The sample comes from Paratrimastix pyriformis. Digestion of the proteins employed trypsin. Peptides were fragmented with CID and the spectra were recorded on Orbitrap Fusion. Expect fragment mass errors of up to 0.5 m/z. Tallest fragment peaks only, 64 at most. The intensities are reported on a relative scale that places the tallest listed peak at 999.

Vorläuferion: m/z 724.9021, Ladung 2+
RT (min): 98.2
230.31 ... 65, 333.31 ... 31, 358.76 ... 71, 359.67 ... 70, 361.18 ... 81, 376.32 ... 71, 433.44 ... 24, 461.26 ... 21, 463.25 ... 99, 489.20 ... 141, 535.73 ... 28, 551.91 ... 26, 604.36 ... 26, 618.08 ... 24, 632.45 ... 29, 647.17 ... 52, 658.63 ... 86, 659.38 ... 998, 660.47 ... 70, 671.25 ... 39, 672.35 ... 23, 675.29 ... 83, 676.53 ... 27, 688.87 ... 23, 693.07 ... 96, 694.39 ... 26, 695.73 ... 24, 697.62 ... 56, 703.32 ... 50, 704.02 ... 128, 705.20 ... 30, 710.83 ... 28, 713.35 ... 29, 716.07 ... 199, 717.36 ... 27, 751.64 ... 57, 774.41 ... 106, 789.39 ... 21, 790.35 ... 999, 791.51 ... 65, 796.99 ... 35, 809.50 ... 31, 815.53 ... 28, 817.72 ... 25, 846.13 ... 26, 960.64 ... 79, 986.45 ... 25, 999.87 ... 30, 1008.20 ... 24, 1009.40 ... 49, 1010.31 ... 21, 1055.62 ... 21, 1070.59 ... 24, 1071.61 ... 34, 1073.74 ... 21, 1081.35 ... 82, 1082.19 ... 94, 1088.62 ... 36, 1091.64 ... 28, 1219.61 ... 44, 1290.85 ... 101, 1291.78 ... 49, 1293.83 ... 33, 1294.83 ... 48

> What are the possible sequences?
[TMT6plex]-MQWDPVSK[TMT6plex] (prob. 99%)

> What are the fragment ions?
m/z 333.31: a1
m/z 361.18: b1
m/z 376.32: y1
m/z 461.26: a2
m/z 463.25: y2
m/z 489.20: b2
m/z 659.38: y4
m/z 660.47: y4 M+1
m/z 675.29: b3
m/z 716.07: parent-18^2
m/z 774.41: y5
m/z 790.35: b4
m/z 791.51: b4 M+1
m/z 960.64: y6
m/z 986.45: b6
m/z 1070.59: y7-18
m/z 1071.61: y7-17
m/z 1088.62: y7

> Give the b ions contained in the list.
b1, b2, b3, b4 and b6.